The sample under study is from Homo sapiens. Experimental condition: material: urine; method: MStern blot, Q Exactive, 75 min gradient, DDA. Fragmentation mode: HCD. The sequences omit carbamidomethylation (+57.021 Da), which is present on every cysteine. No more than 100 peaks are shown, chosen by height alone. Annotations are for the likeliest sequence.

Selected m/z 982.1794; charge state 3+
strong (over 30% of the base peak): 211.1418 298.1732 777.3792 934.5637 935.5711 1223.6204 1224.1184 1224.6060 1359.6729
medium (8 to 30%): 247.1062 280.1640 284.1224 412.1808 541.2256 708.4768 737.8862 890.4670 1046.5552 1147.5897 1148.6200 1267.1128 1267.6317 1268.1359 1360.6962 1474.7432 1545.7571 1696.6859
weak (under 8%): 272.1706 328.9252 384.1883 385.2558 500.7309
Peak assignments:
| m/z | ion |
|---|---|
| 777.3792 | y6 |
| 890.4670 | y7 +L |
| 1046.5552 | y9 +GV |
| 1147.5897 | y10 +T |
| 1359.6729 | y12 +PD |
| 1223.6204 | y22^2+ |
| 1267.1128 | y23^2+ +S |
| 298.1732 | b3 +VTP |
| 280.1640 | b3-H2O |
| 211.1418 | int. PL |
| 412.1808 | int. EANP |
| 1224.1184 | y22^2+ M+1 |
Candidate sequences:
  VTPLSPPTNLHLEANPDTGVLTVSWER as its M+1 isotope | 0.90
Modifications: none
Formula: C131H207N35O42
Intensity explained: 54%
Organism: Homo sapiens
Measured neutral mass: 2943.516 Da (M+1 peak)